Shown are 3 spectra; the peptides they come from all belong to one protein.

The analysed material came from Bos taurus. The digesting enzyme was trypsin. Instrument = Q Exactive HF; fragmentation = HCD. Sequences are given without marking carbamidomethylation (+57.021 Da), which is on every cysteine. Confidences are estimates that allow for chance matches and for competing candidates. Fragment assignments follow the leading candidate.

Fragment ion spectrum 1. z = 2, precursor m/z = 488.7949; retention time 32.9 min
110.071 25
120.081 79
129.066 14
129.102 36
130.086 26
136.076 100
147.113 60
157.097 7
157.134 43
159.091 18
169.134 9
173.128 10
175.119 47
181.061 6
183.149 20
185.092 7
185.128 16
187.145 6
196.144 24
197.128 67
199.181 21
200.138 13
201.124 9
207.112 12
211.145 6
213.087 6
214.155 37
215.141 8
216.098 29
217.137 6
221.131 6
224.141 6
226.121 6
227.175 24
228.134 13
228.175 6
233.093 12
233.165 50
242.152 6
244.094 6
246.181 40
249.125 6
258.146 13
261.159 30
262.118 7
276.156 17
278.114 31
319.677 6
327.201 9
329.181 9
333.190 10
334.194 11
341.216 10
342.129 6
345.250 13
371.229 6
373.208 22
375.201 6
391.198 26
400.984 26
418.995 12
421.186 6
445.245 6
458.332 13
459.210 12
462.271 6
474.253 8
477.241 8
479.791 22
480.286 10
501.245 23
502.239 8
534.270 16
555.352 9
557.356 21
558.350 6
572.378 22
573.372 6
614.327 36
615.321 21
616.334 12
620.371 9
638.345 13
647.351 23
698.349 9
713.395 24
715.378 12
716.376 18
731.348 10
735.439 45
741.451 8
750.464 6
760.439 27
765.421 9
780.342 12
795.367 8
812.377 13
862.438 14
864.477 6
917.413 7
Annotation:
129.102,y1-H2O
130.086,y1-NH3
136.076,immonium Y
147.113,y1
214.155,a2
224.141,b2-H2O
242.152,b2
246.181,y2
327.201,int NLV
345.250,y3
391.198,int IYN
458.332,y4
479.791,prec-H2O++
480.286,prec-NH3++
501.245,b4-H2O
555.352,y5-NH3
572.378,y5
614.327,b5-H2O
713.395,b6-H2O
735.439,y6
Top candidate: QIYNLVVK
Confidence: 0.99

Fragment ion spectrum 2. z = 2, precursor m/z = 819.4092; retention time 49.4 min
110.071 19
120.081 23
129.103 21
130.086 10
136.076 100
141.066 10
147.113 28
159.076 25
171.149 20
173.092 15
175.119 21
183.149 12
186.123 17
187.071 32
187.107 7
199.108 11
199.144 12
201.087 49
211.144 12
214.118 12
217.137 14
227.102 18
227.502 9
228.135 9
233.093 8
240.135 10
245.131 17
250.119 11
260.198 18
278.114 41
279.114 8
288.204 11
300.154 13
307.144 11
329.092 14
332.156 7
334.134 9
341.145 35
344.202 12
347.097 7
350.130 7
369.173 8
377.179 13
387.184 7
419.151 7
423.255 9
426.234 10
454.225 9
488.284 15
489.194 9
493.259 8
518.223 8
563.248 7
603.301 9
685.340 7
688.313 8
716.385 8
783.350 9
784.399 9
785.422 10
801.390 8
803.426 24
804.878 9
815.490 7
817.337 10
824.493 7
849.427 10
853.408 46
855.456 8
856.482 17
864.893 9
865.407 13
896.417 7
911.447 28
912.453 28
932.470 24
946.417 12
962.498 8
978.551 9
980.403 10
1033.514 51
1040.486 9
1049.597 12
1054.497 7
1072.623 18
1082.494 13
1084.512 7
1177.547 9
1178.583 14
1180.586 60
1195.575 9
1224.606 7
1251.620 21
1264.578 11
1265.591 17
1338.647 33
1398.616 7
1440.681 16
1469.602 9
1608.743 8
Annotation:
120.081,immonium F
173.092,a2
175.119,y1
201.087,b2
288.204,y2
300.154,b3
369.173,b4-H2O
387.184,b4
488.284,y4
603.301,y5
716.385,y6
785.422,y7-H2O
803.426,y7
932.470,y8
1033.514,y9
1180.586,y10
1251.620,y11
1338.647,y12
Top candidate: AEVSAFTESIDAELR
Confidence: 0.99
Probable co-eluting peptide: GEYNVYSTFQSHEPEFDYLK [z=3] - y1 147.113, b2 187.071, y2 260.198, b5 563.248, y7 911.447, y8 1040.486, y9 1177.547, y10 1264.578

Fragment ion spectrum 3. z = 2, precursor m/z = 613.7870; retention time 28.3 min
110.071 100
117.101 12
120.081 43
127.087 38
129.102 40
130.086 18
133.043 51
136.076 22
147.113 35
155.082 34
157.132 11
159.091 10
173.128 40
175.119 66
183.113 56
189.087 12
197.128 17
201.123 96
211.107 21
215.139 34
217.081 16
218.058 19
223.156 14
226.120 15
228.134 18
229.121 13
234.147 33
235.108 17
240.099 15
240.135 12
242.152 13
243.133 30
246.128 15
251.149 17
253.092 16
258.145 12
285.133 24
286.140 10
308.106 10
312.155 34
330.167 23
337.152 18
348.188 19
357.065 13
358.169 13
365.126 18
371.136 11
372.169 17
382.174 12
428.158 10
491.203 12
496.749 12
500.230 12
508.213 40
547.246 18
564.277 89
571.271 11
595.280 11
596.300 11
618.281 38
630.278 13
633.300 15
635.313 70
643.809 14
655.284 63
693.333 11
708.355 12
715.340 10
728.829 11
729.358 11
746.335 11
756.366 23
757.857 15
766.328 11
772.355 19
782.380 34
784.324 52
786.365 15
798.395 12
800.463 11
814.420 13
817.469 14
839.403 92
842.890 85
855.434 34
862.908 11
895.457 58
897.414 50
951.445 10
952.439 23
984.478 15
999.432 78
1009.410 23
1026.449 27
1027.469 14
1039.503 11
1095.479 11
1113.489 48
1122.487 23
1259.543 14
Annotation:
120.081,immonium F
129.102,y1-H2O
130.086,y1-NH3
133.043,immonium C(cam)
147.113,y1
173.128,a2
183.113,b2-H2O
201.123,b2
234.147,y2
312.155,b3-H2O
330.167,b3
348.188,y3
508.213,y4
655.284,y5
766.328,y6-H2O
784.324,y6
897.414,y7
1026.449,y8
1095.479,y9-H2O
1113.489,y9
Top candidate: LSELEFCNSK
Confidence: 0.99
Probable co-eluting peptide: EVCGFAPYER [z=2] - y1 175.119, y4 564.277, y5 635.313, y6 782.380, y7 839.403, y8 999.432

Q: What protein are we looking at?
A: Periplakin (PPL, F1N2K8).